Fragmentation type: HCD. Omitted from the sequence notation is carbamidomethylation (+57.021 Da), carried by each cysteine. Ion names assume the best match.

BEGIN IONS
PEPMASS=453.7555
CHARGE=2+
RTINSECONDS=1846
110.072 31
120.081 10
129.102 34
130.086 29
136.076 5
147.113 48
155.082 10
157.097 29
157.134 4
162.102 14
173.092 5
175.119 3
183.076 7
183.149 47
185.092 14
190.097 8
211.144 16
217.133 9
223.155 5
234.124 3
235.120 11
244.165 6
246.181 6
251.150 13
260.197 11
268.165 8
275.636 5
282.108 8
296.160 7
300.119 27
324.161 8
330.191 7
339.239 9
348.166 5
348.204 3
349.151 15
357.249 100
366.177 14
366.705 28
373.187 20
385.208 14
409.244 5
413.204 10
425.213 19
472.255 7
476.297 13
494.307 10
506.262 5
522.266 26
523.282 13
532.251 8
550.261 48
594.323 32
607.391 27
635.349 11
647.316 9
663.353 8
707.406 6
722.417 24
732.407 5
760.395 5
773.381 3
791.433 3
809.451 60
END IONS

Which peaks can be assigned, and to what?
{"110.072": "immonium H", "129.102": "y1-18", "130.086": "y1-17", "147.113": "y1", "157.097": "a2", "183.149": "internal PI-28", "185.092": "b2", "211.144": "internal PI", "223.155": "internal LH-28", "235.120": "internal HP", "251.150": "internal LH", "260.197": "y2", "275.636": "b5^2", "282.108": "b3-18", "300.119": "b3", "324.161": "b6^2", "339.239": "y3-18", "348.204": "internal LHP", "357.249": "y3", "366.177": "internal DLH", "385.208": "a4", "413.204": "b4", "476.297": "y4-18", "494.307": "y4", "522.266": "a5", "532.251": "b5-18", "550.261": "b5", "607.391": "y5", "647.316": "b6", "722.417": "y6", "732.407": "a7", "760.395": "b7", "791.433": "y7-18", "809.451": "y7"}

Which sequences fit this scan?
PSDLHPIK (prob. 99%)